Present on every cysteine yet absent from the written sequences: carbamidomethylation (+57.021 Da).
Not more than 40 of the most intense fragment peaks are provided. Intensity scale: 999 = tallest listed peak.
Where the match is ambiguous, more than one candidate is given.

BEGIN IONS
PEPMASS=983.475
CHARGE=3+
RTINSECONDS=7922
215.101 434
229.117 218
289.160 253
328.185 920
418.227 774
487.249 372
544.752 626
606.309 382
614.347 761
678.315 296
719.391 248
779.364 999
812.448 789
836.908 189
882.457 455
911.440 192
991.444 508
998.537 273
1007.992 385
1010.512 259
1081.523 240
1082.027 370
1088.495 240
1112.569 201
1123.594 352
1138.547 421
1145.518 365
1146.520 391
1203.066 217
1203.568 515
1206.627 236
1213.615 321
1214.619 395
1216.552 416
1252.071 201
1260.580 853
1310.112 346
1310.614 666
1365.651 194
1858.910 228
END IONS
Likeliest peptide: SKDGVPLDSQSEGTNYFLQYISTPSSK
Posterior probability: 90%
Mods: none; Monoisotopic mass: 2947.4087 Da; Matched intensity: 17%; Bonds covered: 7 of 26; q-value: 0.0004; Protein: Ran-binding protein 3 (RANBP3, A0A671YWR8); Protein's organism: Sparus aurata; Stretches of unproven order: S1-V5, P6-F17, S22-T23, P24-K27
Peak labels: 418.23: y4, 882.46: y8, 606.31: y6, 487.25: b5, 1123.59: y10, 1010.51: y9, 719.39: y7

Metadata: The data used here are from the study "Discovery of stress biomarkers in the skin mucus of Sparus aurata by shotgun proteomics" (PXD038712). The sample is from Sparus aurata. Gilthead seabream were exposed to mild and more intense levels of different stressors (overcrowding, repeated net-handling, hypoxia) in triplicate tanks, with four fish per tank sampled. Skin mucus proteomes were profiled by shotgun proteomics to find minimally invasive stress biomarkers and stress-related pathway changes. Experimental condition: material: skin mucus; treatment: hypoxia. Peptides were generated by digestion with trypsin. The data come from Q Exactive.